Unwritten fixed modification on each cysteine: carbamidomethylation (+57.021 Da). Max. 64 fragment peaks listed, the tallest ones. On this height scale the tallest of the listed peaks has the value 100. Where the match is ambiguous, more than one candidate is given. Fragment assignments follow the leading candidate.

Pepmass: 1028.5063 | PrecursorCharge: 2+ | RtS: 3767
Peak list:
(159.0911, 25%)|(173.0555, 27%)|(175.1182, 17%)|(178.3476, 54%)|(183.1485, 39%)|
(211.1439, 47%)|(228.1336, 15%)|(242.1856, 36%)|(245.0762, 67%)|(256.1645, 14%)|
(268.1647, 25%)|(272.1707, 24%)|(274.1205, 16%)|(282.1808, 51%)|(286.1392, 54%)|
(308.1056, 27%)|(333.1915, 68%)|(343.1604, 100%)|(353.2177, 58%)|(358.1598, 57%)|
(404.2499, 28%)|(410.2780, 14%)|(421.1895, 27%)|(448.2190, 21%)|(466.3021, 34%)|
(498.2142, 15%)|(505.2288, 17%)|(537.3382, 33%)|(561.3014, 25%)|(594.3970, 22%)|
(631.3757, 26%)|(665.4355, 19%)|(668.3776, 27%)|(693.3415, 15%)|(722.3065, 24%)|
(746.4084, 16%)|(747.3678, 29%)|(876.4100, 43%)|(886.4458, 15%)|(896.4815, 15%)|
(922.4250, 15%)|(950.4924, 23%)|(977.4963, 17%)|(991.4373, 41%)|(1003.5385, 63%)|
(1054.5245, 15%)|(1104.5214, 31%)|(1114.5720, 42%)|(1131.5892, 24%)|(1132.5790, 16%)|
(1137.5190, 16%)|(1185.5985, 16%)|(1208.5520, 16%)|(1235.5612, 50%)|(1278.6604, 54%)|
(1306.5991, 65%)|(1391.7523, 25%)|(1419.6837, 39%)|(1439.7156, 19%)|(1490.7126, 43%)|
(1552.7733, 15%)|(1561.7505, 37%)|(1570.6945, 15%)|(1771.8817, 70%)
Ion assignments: 404.2499: y4, 631.3757: y6, 746.4084: y7, 1003.5385: y10, 1131.5892: y11, 1278.6604: y12, 1391.7523: y13, 245.0762: b2, 358.1598: b3, 505.2288: b4, 242.1856: y2-H2O, 1114.5720: y11-NH3, 343.1604: internal-LDN, 421.1895: internal-IFC
Proposed peptide: DEIFCLFQGSLDNLGSLK
Match probability: 99%
Modified residues: only the fixed ones
Formula: C91H142N22O30S
Precursor error: -0.1 ppm
Bonds covered: 10 of 17
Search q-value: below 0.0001
Measured neutral mass: 2054.998 Da
Stretches of unproven order: D1-E2, G9-L11, N13-L14, G15-K18

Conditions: The sample was sourced from Arabidopsis thaliana. Sample conditions: material: whole seedlings; time: 11 days old. Protease used: trypsin. Note that the data were acquired on Orbitrap Fusion Lumos with HCD fragmentation.